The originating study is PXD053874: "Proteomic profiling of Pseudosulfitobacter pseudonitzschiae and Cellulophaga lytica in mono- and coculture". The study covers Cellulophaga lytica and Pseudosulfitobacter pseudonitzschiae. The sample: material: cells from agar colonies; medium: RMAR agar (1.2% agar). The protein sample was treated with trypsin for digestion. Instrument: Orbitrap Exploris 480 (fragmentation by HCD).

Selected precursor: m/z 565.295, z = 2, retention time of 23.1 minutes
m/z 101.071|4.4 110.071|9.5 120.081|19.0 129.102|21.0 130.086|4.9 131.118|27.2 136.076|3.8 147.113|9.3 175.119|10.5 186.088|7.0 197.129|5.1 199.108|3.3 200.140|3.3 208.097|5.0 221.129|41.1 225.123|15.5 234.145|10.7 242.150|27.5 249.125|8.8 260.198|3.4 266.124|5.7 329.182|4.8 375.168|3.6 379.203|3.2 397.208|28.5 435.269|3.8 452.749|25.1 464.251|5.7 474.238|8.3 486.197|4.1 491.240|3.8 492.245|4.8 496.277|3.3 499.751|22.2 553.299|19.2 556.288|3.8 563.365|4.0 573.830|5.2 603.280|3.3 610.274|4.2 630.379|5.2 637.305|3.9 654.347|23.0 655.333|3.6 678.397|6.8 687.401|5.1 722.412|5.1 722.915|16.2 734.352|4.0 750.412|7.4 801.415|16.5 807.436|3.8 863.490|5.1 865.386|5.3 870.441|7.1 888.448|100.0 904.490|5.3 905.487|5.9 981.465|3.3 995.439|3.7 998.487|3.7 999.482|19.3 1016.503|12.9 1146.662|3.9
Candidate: IQSFTGVYSK [90%]
PTMs: none; Calculated mass: 1128.5815 Da; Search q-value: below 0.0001; From protein: methylmalonyl-CoA mutase (Celly_0246, F0RH43); Residues: 554-563; Species: Cellulophaga lytica; Order not shown by the fragments: none
Labelled peaks: imm(Q) (101.071); imm(F) (120.081); y1-H2O (129.102); y1-NH3 (130.086); imm(Y) (136.076); y1 (147.113); internal FT-CO (221.129); b2-NH3 (225.123); y2 (234.145); b2 (242.150); internal FT (249.125); b3 (329.182); y3 (397.208); y4 (496.277); y9-H2O²⁺ (499.751); y5 (553.299); precursor-H2O²⁺ (556.288); y6 (654.347); y7 (801.415); y8-H2O (870.441); y8 (888.448); y9-H2O (998.487); y9-NH3 (999.482); y9 (1016.503)